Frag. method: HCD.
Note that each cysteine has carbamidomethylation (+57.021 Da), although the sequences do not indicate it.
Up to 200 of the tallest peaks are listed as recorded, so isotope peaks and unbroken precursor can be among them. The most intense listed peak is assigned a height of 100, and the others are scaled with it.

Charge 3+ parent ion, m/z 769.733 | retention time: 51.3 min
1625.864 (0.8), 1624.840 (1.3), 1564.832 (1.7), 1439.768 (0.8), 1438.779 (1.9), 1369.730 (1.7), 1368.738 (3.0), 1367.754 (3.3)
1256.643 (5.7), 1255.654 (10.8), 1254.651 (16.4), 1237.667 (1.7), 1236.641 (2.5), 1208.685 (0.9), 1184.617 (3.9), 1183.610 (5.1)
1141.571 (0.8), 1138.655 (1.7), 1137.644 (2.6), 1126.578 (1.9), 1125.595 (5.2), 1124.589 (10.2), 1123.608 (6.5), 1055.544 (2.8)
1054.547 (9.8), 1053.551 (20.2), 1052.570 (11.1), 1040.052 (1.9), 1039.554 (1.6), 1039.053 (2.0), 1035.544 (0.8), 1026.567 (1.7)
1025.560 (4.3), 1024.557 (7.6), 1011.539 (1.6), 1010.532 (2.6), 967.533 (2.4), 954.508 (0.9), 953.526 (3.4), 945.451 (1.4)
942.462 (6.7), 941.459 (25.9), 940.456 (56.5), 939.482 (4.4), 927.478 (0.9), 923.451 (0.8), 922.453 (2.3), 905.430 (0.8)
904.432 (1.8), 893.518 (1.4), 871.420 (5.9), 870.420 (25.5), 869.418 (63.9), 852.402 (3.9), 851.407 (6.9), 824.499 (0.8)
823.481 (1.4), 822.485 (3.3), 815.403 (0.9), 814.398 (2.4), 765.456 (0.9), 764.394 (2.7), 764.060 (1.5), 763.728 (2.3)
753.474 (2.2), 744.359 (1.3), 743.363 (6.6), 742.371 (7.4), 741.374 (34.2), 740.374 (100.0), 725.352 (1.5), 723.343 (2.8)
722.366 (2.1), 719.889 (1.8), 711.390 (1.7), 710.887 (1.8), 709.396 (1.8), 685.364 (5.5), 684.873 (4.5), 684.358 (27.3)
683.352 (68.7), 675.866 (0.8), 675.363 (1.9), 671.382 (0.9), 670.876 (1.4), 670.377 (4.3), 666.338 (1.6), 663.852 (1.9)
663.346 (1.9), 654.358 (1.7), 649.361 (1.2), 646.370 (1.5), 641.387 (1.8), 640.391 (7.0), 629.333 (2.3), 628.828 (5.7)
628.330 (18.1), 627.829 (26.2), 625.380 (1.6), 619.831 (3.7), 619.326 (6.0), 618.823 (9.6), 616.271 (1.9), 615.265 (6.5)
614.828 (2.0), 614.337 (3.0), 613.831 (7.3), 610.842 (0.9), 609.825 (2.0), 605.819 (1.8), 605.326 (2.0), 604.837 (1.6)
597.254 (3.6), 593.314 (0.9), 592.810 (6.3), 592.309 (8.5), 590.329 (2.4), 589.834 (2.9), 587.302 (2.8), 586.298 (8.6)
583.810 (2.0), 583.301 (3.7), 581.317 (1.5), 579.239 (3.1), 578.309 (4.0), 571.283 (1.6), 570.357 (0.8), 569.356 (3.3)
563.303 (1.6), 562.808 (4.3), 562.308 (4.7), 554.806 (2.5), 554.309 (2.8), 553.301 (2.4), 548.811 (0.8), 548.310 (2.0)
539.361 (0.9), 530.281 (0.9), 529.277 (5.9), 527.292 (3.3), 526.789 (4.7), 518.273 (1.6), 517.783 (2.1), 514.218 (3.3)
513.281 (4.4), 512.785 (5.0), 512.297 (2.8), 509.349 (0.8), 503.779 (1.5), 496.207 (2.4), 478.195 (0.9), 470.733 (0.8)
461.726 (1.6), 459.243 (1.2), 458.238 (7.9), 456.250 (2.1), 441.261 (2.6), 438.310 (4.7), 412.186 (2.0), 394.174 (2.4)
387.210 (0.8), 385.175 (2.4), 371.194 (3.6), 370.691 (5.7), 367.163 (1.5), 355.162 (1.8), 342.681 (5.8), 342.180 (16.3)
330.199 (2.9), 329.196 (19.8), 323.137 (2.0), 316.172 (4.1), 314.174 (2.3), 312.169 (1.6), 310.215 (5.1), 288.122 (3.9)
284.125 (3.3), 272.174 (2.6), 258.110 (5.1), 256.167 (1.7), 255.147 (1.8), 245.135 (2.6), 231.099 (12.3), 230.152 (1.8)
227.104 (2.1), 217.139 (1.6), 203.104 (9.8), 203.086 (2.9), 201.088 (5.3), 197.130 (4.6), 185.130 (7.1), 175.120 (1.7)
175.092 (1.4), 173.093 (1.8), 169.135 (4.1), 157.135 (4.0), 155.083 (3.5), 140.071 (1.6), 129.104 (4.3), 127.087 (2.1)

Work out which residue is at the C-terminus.
Arginine [R].

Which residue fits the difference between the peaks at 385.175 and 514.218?
It works out to 129.043, which fits glutamate (E) (residue mass 129.043).

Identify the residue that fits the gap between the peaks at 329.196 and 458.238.
The gap comes to 129.042. The residue that fits is glutamate (E), residue mass 129.043.

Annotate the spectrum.
- 127.087: internal-GP-CO
- 155.083: internal-GP
- 157.135: internal-AL-CO
- 169.135: internal-PV-CO
- 173.093: internal-AE-CO
- 175.092: internal-MA-CO
- 175.120: y1
- 185.130: internal-AL
- 197.130: internal-PV
- 201.088: internal-AE
- 203.086: internal-MA
- 203.104: a2
- 217.139: internal-LM-CO
- 227.104: internal-PE
- 230.152: internal-TK
- 231.099: b2
- 245.135: internal-LM
- 255.147: y2-NH3
- 256.167: internal-ALA
- 258.110: internal-AEG
- 272.174: y2
- 284.125: internal-EGP
- 288.122: b3
- 310.215: internal-PVL
- 312.169: y3-NH3
- 314.174: internal-LAE
- 316.172: internal-LMA
- 329.196: y3
- 330.199: y3 13C
- 342.180: y7²⁺
- 342.681: y7²⁺ 13C
- 355.162: internal-AEGP
- 367.163: b4-H2O
- 370.691: y8²⁺
- 371.194: internal-LAEG
- 385.175: b4
- 387.210: internal-MALA
- 412.186: internal-PGAEG
- 438.310: internal-KPVL
- 456.250: internal-PETK
- 458.238: y4
- 459.243: y4 13C
- 470.733: y10²⁺
- 496.207: b5-H2O
- 512.297: internal-PVLMA
- 514.218: b5
- 517.783: b10-H2O²⁺
- 518.273: b10-NH3²⁺
- 526.789: b10²⁺
- 527.292: b10²⁺ 13C
- 529.277: y5
- 530.281: y5 13C
- 553.301: internal-PETKP
- 583.301: b11-H2O²⁺
- 586.298: y6
- 587.302: y6 13C
- 592.309: b11²⁺
- 592.810: b11²⁺ 13C
- 593.314: b11²⁺ 13C2
- 597.254: b6-H2O
- 615.265: b6
- 616.271: b6 13C
- 618.823: b12-H2O²⁺
- 619.326: b12-H2O²⁺ 13C
- 619.831: b12-H2O²⁺ 13C2
- 625.380: internal-PVLMAL
- 627.829: b12²⁺
- 628.330: b12²⁺ 13C
- 628.828: b12²⁺ 13C2
- 629.333: b12²⁺ 13C3
- 675.363: b13-H2O²⁺
- 675.866: b13-H2O²⁺ 13C
- 683.352: y7
- 684.358: y7 13C
- 685.364: y7 13C2
- 710.887: b14-H2O²⁺
- 711.390: b14-H2O²⁺ 13C
- 719.889: b14²⁺
- 722.366: y8-H2O
- 723.343: y8-NH3
- 725.352: b7-H2O
- 740.374: y8
- 741.374: y8 13C
- 742.371: y8 13C2
- 743.363: b7
- 744.359: b7 13C
- 763.728: parent-H2O³⁺
- 764.060: parent-H2O³⁺ 13C
- 764.394: parent-H2O³⁺ 13C2
- 851.407: y9-H2O
- 869.418: y9
- 870.420: y9 13C
- 871.420: y9 13C2
- 922.453: b9-NH3
- 923.451: b9-NH3 13C
- 939.482: b9
- 940.456: y10
- 941.459: y10 13C
- 942.462: y10 13C2
- 1010.532: y20²⁺
- 1035.544: b10-NH3
- 1039.053: y21²⁺
- 1039.554: y21²⁺ 13C
- 1040.052: y21²⁺ 13C2
- 1052.570: b10
- 1183.610: b11
- 1184.617: b11 13C
- 1236.641: b12-H2O
- 1254.651: b12
- 1255.654: b12 13C
- 1438.779: b14
- 1564.832: y16
- 1624.840: b16

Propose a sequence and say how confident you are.
TEGPETKPVLMALAEGPGAEGPR
How sure: 0.99

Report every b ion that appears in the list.
b2, b3, b4, b5, b6, b7, b9, b10, b11, b12, b14 and b16.